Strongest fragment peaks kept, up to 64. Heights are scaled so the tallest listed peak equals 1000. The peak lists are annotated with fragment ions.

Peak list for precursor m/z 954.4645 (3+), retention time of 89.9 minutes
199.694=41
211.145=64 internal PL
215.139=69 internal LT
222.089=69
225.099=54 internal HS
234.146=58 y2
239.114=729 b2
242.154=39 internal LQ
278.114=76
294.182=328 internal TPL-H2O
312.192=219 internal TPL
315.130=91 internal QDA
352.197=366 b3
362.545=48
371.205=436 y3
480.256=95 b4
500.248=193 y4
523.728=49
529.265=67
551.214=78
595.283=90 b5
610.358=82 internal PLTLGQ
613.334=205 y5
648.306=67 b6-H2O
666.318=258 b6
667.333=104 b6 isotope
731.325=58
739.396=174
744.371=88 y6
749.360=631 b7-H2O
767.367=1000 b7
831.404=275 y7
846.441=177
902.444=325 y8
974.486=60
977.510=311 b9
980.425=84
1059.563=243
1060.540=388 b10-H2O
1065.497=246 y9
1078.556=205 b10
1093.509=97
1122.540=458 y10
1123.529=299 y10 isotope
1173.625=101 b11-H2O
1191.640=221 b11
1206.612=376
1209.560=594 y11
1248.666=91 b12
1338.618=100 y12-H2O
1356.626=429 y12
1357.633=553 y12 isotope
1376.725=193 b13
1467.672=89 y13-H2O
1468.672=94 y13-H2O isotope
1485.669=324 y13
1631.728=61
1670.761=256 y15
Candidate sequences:
1) THLQDATPLTLGQEFSGYASMLEHSK - 0.99
Modified residues: none
Theoretical neutral mass: 2860.3702 Da
Matched intensity: 86%
Bonds covered: 22 of 25
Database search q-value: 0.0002
Species: Helicobacter pylori
Neutral mass: 2860.372 Da
Residues whose order the peaks leave open: T1-H2, P8-L9, S25-K26

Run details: Experimental condition: organism: Helicobacter pylori. Digestion protease: trypsin.